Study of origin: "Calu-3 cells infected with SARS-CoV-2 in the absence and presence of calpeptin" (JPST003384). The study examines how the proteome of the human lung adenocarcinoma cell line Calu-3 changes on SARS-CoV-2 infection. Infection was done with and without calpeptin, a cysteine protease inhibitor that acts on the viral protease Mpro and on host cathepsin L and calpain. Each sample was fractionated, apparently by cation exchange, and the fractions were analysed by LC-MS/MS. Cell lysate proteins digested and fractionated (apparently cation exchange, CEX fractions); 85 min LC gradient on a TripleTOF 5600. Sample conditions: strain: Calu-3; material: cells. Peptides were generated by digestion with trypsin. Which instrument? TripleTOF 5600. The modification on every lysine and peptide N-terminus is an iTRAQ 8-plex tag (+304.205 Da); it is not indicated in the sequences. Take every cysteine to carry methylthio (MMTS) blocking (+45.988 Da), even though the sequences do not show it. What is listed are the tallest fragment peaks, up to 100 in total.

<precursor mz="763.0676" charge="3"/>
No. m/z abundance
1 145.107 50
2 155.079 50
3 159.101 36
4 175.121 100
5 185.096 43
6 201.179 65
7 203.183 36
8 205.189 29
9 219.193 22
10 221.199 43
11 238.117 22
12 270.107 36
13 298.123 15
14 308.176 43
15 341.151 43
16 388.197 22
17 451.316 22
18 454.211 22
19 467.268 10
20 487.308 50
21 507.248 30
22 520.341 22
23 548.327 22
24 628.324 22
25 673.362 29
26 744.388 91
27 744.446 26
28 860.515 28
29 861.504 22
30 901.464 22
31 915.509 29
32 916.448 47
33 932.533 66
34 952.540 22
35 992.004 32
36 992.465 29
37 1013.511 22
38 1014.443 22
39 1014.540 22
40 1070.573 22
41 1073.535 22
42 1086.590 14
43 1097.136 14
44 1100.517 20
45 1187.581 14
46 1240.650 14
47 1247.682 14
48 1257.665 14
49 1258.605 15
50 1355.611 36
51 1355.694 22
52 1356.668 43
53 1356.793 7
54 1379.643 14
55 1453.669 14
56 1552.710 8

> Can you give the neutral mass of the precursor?
Neutral mass: 2286.181 Da; formula: (m/z − 1.00728) × 3.

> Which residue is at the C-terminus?
R, arginine.

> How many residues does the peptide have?
Peptide length = 19 residues.

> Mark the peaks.
y1 +R = 175.121, y4 +QAI = 487.308, y6 +GE = 673.362, y7 +A = 744.388, y9 +GD = 916.448, y10 +P = 1013.511, y10++ = 507.248, y11 +S = 1100.517, y13 +SA = 1258.605, b5 = 932.533, y15-NH3 = 1453.669, b5-NH3 = 915.509, b9-NH3 = 1257.665, internal PGD = 270.107

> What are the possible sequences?
  GWLRDPSASPGDAGEQAIR 99%

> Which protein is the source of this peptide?
Vinculin (VCL, P18206), residues 282 to 300.

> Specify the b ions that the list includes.
b5.

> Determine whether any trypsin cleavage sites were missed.
1, C-terminal to R4.